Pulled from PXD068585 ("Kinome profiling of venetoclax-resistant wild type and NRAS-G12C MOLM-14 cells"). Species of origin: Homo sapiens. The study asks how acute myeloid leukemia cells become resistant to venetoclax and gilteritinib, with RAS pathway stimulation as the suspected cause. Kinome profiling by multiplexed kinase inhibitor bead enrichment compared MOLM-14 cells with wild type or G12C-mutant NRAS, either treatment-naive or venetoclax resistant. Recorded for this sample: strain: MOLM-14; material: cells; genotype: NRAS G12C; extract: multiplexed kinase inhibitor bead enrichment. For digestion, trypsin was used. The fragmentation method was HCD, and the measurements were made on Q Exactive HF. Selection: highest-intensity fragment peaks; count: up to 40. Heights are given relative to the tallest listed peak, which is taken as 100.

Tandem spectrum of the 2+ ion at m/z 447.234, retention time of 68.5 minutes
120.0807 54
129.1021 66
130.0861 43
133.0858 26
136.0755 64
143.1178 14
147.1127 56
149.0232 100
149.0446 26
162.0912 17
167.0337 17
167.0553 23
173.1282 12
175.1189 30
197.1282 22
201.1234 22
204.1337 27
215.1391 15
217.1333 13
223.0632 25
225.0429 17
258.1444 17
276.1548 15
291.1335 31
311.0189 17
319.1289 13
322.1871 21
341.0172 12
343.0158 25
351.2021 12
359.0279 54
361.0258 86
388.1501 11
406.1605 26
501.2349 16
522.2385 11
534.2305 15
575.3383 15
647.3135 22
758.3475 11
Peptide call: [Delta:H(2)C(2)]-YESLVEK
Certainty: 90%
Modified residues: an acetaldehyde adduct on the N-terminus
Intensity explained: 35%
Source protein: Deoxycytidine kinase (DCK, P27707)
Residues: 246-252
Species: Homo sapiens
Order not fixed by the main ion series: Y1-E2, L4-V5
Fragment annotation: 147.1127: y1; 276.1548: y2; 575.3383: y5; 319.1289: b2; 406.1605: b3; 129.1021: y1-H2O; 130.0861: y1-NH3; 258.1444: y2-H2O; 388.1501: b3-H2O; 501.2349: b4-H2O; 162.0912: a1; 291.1335: a2; 136.0755: imm. Y